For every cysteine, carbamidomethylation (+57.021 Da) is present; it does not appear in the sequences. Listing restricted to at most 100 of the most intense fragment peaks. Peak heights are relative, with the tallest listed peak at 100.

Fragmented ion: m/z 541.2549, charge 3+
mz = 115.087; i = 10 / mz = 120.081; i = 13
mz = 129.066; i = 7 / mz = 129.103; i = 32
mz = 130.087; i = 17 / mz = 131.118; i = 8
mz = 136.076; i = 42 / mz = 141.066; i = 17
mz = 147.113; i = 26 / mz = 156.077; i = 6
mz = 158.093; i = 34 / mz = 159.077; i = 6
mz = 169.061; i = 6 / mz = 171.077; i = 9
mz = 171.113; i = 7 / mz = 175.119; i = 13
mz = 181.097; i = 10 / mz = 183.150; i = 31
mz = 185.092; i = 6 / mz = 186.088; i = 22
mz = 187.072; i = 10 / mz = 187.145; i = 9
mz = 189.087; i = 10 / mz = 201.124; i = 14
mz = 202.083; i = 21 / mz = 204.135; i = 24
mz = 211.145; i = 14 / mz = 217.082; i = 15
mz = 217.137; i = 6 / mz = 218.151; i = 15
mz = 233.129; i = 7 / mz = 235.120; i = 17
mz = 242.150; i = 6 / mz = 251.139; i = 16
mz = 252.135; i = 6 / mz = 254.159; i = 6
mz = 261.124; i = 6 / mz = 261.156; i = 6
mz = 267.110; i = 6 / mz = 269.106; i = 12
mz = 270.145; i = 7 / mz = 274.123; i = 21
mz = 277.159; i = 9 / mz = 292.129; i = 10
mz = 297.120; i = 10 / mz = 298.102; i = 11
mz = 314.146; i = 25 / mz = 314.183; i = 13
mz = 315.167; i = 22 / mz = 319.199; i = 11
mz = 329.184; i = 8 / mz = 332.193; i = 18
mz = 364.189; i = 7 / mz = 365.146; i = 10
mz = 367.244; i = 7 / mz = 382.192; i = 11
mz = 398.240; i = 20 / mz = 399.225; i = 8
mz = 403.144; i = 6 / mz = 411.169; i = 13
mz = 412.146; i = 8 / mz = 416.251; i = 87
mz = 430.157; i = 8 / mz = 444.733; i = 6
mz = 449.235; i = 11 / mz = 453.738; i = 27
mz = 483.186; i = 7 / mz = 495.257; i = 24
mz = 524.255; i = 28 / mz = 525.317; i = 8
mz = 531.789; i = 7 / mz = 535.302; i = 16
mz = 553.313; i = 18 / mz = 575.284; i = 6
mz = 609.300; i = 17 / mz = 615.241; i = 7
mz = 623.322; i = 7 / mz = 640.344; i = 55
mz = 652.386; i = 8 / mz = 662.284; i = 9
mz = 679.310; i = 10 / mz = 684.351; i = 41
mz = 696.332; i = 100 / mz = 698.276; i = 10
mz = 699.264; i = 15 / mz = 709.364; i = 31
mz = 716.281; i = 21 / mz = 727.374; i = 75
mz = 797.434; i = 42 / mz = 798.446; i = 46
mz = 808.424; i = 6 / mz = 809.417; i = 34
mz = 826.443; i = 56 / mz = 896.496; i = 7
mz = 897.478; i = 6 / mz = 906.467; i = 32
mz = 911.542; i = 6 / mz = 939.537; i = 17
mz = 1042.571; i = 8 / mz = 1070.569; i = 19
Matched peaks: 147.11 [y1 +K], 204.14 [y2 +G], 332.19 [y3 +Q], 495.26 [y4 +Y], 609.30 [y5 +N], 696.33 [y6 +S], 809.42 [y7 +L], 906.47 [y8 +P], 453.74 [y8²⁺], 186.09 [b2 +NA], 314.15 [b3 +Q], 615.24 [b6 +GED], 716.28 [b7 +T], 129.10 [y1-H2O], 130.09 [y1-NH3], 314.18 [y3-H2O], 315.17 [y3-NH3], 679.31 [y6-NH3], 444.73 [y8-H2O²⁺], 169.06 [b2-NH3], 297.12 [b3-NH3], 483.19 [b5-NH3], 698.28 [b7-H2O], 699.26 [b7-NH3], 158.09 [a2], 365.15 [int(SNY)], 399.23 [int(TPLS)], 403.14 [int(GEDT)], 430.16 [int(QGED)], 575.28 [int(PLSNY)], 136.08 [Imm-Y]
Best match: NAQGEDTPLSNYQGK
Match confidence: 99%
Mods: none
Formula: C67H104N20O27
Calculated monoisotopic mass: 1620.7380 Da
Precursor mass error: +3.0 ppm
Matched intensity: 37%
Backbone bonds with an ion: 11 of 14
Order not shown by the fragments: N1-A2, G4-D6
Probable co-eluting peptide: RPISADSVIMHPTAK (3+, m/z 541.63): 218.15 [y2], 319.20 [y3], 367.24 [b3], 416.25 [y4], 525.32 [b5], 553.31 [y5], 640.34 [b6], 684.35 [y6], 727.37 [b7], 797.43 [y7], 826.44 [b8], 1070.57 [b10]

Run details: For digestion, trypsin was used. Frag. method: HCD.